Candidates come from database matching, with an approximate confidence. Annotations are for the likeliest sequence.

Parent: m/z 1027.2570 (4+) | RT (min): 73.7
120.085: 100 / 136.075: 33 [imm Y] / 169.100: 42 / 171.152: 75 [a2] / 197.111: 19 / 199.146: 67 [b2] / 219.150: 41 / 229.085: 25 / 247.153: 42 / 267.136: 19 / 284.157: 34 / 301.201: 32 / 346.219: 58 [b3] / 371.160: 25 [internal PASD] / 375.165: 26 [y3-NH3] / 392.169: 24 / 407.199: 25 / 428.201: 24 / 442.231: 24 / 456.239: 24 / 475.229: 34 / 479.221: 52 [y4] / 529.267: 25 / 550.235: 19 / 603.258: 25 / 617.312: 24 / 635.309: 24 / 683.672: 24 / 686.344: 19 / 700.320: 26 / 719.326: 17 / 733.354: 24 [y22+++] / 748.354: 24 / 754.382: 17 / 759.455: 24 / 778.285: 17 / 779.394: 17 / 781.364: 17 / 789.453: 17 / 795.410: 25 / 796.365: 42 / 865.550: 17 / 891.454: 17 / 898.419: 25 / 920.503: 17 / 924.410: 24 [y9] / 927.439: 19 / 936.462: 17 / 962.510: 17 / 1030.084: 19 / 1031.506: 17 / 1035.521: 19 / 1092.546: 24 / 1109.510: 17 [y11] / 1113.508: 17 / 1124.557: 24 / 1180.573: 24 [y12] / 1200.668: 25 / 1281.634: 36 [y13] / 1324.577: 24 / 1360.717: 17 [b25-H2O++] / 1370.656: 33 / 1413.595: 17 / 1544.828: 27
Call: VVFVENYNVSPAEHILPASDVSEQISTAGKEASGTSNMK [low, 60%]

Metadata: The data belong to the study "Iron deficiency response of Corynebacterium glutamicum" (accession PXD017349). The sample derives from Corynebacterium glutamicum ATCC 13032. Cells disrupted by bead beating; soluble proteins digested in solution with trypsin; ultrafiltered through a 10 kDa filter; nanoLC-MS/MS shotgun (DDA) and SWATH-MS on a TripleTOF 6600. Enzymatic digestion was performed using trypsin. What were the spectra measured on? TripleTOF 6600.